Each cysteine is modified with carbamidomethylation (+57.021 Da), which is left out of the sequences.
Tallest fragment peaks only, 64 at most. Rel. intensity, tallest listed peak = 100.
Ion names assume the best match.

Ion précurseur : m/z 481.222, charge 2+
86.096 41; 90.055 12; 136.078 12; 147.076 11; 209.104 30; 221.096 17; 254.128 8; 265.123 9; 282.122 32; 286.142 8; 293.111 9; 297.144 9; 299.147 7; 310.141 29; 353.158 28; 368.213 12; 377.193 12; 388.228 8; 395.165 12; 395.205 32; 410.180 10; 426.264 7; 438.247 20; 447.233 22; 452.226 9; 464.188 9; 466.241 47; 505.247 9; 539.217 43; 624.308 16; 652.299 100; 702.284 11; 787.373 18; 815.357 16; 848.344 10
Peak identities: y1 +A at 90.055, y2 +G at 147.076, y3 +Y at 310.141, y9 at 848.344, b4 at 395.205, b5 +A at 466.241, b7 +GE at 652.299, b8 +Y at 815.357, b4-18 at 377.193, b6-18 at 505.247, a5 at 438.247, a7 at 624.308, a8 at 787.373, int. HA at 209.104, int. EY at 293.111, int. GSHA at 353.158, int. HAGE at 395.165, immonium L/I at 86.096, immonium Y at 136.078
Best candidate: IGSHAGEYGA
Est. probability: 0.99
PTMs: none | Share of listed intensity explained: 68% | Backbone bonds with an ion: 6 of 9 | Precursor neutral mass: 960.429 Da

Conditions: Recorded for this sample: extract: tryptic peptide digest. Protease: trypsin. Acquisition instrument: timsTOF HT.